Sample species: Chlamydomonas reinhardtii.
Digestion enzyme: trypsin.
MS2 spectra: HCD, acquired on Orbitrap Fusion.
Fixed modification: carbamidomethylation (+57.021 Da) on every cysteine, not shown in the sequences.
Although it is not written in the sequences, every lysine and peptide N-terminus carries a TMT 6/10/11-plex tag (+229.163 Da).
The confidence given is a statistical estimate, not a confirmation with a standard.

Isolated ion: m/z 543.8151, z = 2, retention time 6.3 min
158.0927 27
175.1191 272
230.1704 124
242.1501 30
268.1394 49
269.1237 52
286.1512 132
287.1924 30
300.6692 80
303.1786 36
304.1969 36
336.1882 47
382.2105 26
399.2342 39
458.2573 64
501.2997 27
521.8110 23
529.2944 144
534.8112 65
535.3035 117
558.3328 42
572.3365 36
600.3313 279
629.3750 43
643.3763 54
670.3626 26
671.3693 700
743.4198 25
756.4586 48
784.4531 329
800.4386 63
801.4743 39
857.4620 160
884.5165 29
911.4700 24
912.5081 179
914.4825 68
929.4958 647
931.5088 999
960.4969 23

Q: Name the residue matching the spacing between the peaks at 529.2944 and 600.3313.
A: They sit 71.0369 apart, and that matches alanine (A) (residue mass 71.0371).

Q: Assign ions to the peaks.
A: 158.0927 = y1-NH3+ | 175.1191 = y1+ | 230.1704 = whole tag | 242.1501 = IQ internal | 286.1512 = y2-NH3+ | 287.1924 = b1+ | 303.1786 = y2+ | 399.2342 = y3-NH3+ | 458.2573 = b3+ | 501.2997 = a4+ | 529.2944 = b4+ | 534.8112 = prec-H2O++ | 535.3035 = prec-NH3++ | 558.3328 = y5+ | 572.3365 = a5+ | 600.3313 = b5+ | 629.3750 = y6+ | 643.3763 = a6+ | 671.3693 = b6+ | 743.4198 = y7+ | 756.4586 = a7+ | 784.4531 = b7+ | 800.4386 = y8+ | 884.5165 = a8+ | 912.5081 = b8+

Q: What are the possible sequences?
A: GGNAAAIQR (near certain, 99%)

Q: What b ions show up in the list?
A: b1, b3, b4, b5, b6, b7 and b8.

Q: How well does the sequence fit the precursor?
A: Error in ppm: +1.1 (calculated m/z 543.8145).